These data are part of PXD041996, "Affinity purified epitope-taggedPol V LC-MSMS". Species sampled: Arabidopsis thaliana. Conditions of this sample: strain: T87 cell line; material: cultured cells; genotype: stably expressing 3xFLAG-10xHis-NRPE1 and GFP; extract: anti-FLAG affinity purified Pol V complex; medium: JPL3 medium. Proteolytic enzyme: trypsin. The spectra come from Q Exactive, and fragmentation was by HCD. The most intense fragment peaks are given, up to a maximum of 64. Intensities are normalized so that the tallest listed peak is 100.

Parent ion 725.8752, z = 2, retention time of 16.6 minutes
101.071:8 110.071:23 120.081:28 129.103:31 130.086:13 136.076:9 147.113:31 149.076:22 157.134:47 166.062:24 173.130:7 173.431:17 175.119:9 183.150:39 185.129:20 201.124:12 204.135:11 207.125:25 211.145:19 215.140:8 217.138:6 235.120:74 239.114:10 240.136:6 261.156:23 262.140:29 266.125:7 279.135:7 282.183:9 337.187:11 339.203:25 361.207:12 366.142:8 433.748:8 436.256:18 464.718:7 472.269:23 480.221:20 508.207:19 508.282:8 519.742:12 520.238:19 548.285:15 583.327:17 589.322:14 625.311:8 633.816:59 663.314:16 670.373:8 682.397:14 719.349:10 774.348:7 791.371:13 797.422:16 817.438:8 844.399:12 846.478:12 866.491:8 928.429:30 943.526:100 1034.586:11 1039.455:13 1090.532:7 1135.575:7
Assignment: ASDPHPPAAVFVDK
Confidence: 0.99
Lower-ranked matches: nothing close
Modified residues: none | Theoretical neutral mass: 1449.7252 Da | Share of listed intensity explained: 39% | Protein match: Succinate--CoA ligase [ADP-forming] subunit alpha-1, mitochondrial (At5g08300, P68209) | Organism: Arabidopsis thaliana | Precursor neutral mass: 1449.736 Da | Specificity: one end was not made by the enzyme
Peak annotations:
imm. H: 110.07
imm. F: 120.08
y1-H2O: 129.10
y1-NH3: 130.09
y1: 147.11
int PAA: 240.14
y2: 262.14
int PPAA: 337.19
int PAAV: 339.20
y3: 361.21
int PPAAV: 436.26
y9++: 472.27
a5: 480.22
b5: 508.21
y4: 508.28
int PPAAVF: 583.33
y11++: 589.32
b9: 844.40
y8: 846.48
y9: 943.53
b11: 1090.53